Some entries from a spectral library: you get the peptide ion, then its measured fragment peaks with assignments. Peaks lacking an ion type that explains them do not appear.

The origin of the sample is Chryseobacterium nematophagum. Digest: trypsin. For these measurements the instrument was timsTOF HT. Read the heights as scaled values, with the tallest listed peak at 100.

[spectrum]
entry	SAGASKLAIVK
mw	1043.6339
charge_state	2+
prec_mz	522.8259
m/e | RA | Ion
:-: | :-: | :-:
344.193 | 7 | int. GASK
415.280 | 12 | y8^2+
479.309 | 14 | y10^2+
543.388 | 13 | y5
597.331 | 10 | b7-H2O
615.345 | 27 | b7
671.482 | 25 | y6
686.387 | 59 | b8
758.513 | 65 | y7
799.468 | 42 | b9
829.548 | 17 | y8
886.573 | 100 | y9
1044.643 | 99 | prec
Certainty: firm

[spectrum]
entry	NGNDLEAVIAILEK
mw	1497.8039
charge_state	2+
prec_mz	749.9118
m/e | RA | Ion
:-: | :-: | :-:
287.099 | 7 | int. GND
383.133 | 6 | b4-H2O
384.116 | 16 | b4-NH3
389.238 | 31 | y3
401.141 | 28 | b4
486.231 | 11 | a5
497.197 | 16 | b5-NH3
502.325 | 22 | y4
514.223 | 17 | b5
573.363 | 42 | y5
625.262 | 6 | b6-H2O
626.245 | 16 | b6-NH3
643.267 | 10 | b6
686.443 | 54 | y6
697.280 | 19 | b7-NH3
714.305 | 9 | b7
785.515 | 57 | y7
796.350 | 6 | b8-NH3
813.371 | 11 | b8
856.551 | 97 | y8
967.581 | 11 | y9-H2O
985.592 | 100 | y9
997.493 | 7 | b10
1098.672 | 28 | y10
1213.712 | 10 | y11
1498.817 | 35 | prec
Certainty: firm

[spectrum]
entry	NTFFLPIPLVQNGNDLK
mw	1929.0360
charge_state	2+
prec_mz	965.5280
m/e | RA | Ion
:-: | :-: | :-:
345.155 | 12 | b3-H2O
363.167 | 20 | b3
482.244 | 13 | a4
510.236 | 54 | b4
595.325 | 15 | a5
605.307 | 13 | b5-H2O
606.291 | 6 | b5-NH3
623.321 | 41 | b5
660.336 | 6 | y6
720.371 | 5 | b6
788.389 | 6 | y7
833.455 | 7 | b7
887.462 | 13 | y8
1097.596 | 47 | y10
1307.732 | 100 | y12
1420.821 | 12 | y13
Certainty: firm